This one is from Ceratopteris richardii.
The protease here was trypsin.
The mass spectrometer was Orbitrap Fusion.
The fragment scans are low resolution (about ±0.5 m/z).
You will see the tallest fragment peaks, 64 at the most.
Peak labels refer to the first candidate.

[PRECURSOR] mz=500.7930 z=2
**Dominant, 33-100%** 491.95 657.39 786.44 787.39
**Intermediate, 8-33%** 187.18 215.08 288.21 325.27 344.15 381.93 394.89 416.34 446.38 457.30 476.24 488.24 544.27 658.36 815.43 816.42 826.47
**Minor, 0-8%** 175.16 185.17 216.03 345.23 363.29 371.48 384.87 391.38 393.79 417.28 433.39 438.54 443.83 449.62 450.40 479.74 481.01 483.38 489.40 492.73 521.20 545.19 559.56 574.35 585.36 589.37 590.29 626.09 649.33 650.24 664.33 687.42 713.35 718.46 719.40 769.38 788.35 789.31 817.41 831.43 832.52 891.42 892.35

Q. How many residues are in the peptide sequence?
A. Residues: 8.

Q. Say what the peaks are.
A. 175.16 is y1 +R; 288.21 is y2 +L; 416.34 is y3 +Q; 544.27 is y4 +Q; 657.39 is y5 +L; 786.44 is y6 +E; 215.08 is b2 +TL; 344.15 is b3 +E; 457.30 is b4 +L; 585.36 is b5 +Q; 713.35 is b6 +Q; 826.47 is b7 +L; 769.38 is y6-NH3; 187.18 is a2; 491.95 is prec-H2O^2+; 417.28 is y3 isotope; 545.19 is y4 isotope; 658.36 is y5 isotope; 787.39 is y6 isotope

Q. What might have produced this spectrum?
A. TLELQQLR, 0.99

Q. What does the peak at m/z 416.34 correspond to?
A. The peak at m/z 416.34 belongs to y3, i.e. the last 3 residues (QLR), charge 1+.

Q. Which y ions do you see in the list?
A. y1, y2, y3, y4, y5 and y6.